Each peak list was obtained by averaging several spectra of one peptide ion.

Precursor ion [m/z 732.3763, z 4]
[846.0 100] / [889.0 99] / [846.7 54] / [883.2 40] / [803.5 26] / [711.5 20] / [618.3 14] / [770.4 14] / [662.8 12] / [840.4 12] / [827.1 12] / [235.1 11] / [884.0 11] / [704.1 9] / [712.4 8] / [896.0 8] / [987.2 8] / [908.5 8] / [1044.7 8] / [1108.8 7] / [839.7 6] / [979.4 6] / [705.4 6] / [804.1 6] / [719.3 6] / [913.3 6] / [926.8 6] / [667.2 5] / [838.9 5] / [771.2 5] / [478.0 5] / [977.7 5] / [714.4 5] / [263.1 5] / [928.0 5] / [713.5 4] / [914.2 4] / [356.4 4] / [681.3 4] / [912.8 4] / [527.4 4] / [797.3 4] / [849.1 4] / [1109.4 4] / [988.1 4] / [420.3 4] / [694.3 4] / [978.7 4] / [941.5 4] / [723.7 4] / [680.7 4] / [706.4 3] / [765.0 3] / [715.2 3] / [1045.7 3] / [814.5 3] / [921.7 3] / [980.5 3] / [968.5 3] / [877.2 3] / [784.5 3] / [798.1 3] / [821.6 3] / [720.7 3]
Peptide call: DFEGAVDLLDKLNHYLEDKPSPPSVK
Confidence in the match: 90%
Alternatives: none
Molecular formula: C132H204N32O43
Share of listed intensity explained: 48%
Protein: Exocyst complex component 8 (Exoc8, O54924)
Location: 343-368
Order not shown by the fragments: D1-F2, G4-A5, D7-D10, K11-H14, Y15-E17, P20-S21, P22-K26
Annotation: 527.4 y5, 711.5 y7 +PS, 618.3 y16^3, 770.4 y20^3, 803.5 y21^3 +V, 846.0 y23^3 +GA, 889.0 y24^3 +E, 263.1 b2 +DF, 784.5 b14^2, 987.2 b17^2 +YLE, 1044.7 b18^2 +D, 235.1 a2, 712.4 y7 13C

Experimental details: Material from Rattus norvegicus was analysed. MS/MS fragmentation: CID. Fragment masses are of low resolution, good to about 0.5 m/z.